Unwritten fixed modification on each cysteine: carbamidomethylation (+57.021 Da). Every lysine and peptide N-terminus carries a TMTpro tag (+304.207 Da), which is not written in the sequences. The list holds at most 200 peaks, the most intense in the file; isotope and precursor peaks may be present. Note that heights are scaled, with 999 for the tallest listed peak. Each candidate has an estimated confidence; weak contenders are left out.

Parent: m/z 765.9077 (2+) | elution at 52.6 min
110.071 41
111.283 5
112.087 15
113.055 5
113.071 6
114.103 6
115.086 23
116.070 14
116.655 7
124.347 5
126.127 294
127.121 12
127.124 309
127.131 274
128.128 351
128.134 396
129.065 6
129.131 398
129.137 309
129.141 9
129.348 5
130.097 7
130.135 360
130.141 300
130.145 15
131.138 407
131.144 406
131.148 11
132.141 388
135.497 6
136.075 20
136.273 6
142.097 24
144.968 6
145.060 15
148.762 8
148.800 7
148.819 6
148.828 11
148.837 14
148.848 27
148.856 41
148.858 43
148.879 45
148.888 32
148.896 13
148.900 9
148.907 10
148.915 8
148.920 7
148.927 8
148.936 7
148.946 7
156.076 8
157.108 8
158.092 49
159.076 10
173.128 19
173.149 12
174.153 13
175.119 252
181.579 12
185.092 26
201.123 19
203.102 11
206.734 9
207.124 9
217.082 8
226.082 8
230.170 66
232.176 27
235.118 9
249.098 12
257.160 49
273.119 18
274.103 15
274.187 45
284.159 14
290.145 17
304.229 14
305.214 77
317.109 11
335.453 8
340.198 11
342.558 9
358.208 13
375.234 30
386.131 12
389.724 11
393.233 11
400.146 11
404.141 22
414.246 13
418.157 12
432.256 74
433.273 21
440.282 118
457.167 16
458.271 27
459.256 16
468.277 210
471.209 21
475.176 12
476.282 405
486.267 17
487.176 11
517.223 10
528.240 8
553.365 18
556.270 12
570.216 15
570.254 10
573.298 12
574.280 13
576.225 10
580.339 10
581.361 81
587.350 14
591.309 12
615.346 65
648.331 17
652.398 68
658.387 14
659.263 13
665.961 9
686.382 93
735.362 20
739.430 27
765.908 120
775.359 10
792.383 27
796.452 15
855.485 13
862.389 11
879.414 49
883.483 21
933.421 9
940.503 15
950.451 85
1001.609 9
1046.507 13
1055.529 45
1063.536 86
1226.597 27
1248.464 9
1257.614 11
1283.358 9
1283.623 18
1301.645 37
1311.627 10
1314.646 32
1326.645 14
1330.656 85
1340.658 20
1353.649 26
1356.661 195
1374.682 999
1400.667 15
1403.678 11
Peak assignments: y1 +R 175.119 | y2 +V 274.187 | y3 +T 375.234 | y4 +T 476.282 | y5 +D 591.309 | y6 +G 648.331 | y7 +S 735.362 | y8 +G 792.383 | y9 +S 879.414 | y10 +A 950.451 | y11 +L 1063.536 | b1 +Y 468.277 | b2 +L 581.361 | b3 +A 652.398 | b4 +S 739.430 | b5 +G 796.452 | b6 +S 883.483 | b7 +G 940.503 | b8 +D 1055.529 | y1-H2O 157.108 | y1-NH3 158.092 | y2-NH3 257.160 | y3-NH3 358.208 | y4-H2O 458.271 | y4-NH3 459.256 | y5-H2O 573.298 | y5-NH3 574.280 | y8-NH3 775.359 | y9-NH3 862.389 | y10-NH3 933.421 | y11-NH3 1046.507 | a1 440.282 | a2 553.365 | a6 855.485 | p^2 765.908 | int. SG 145.060 | int. AS 159.076 | int. TV-CO 173.128 | int. TT-H2O 185.092 | int. TV 201.123 | int. TT 203.102 | int. DT 217.082 | int. GDT 274.103 | int. GSGD 317.109 | imm(R-NH3) 112.087 | imm(Y) 136.075 | whole tag 305.214 | reporter ion 126.127 | reporter ion 127.121 | reporter ion 127.124 | reporter ion 127.131 | reporter ion 128.128 | reporter ion 128.134 | reporter ion 129.131 | reporter ion 129.137 | reporter ion 129.141 | reporter ion 130.135 | reporter ion 130.141 | reporter ion 130.145 | reporter ion 131.138 | reporter ion 131.144 | reporter ion 131.148 | reporter ion 132.141
Peptide: YLASGSGDTTVR
Probability: 0.99
Could also be: none
Formula: C59[13C]7H108N16[15N]2O23
Monoisotopic mass: 1529.8010 Da
Share of listed intensity explained: 70%
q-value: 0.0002
Protein: Notchless protein homolog 1 (Nle1, Q8VEJ4)
Residues: 128-139

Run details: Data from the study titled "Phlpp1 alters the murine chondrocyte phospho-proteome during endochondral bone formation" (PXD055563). organism=Mus musculus. The proteins were cleaved with trypsin. Acquired on Orbitrap Fusion Lumos.